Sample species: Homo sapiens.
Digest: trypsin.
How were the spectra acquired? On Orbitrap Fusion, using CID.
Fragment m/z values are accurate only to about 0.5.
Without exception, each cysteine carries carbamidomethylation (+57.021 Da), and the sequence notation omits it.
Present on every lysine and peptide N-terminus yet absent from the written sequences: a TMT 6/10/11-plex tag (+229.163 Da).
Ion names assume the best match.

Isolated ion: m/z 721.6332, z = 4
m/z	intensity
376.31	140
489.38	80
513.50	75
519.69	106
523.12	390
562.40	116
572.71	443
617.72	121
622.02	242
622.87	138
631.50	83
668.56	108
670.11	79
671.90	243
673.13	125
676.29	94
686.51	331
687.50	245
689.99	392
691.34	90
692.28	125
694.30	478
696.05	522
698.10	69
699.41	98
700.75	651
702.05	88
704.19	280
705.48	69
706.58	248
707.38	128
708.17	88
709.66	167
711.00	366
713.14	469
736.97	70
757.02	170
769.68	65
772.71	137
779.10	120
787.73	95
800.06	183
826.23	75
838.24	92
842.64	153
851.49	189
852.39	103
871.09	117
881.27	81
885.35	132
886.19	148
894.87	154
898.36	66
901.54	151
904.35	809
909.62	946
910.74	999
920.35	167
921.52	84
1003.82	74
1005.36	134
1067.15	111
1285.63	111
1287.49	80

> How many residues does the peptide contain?
21 residues in total.

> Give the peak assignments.
920.35 y7, 706.58 y11 2+, 757.02 y12 2+, 871.09 y14 2+, 800.06 y18 3+, 523.12 b6 2+, 572.71 b7 2+, 622.02 b8 2+, 686.51 b9 2+, 736.97 b10 2+, 787.73 b11 2+, 851.49 b12 2+, 921.52 y7 isotope

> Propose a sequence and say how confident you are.
- GAEKAEVVETTQVYTEEETRR, probability 99%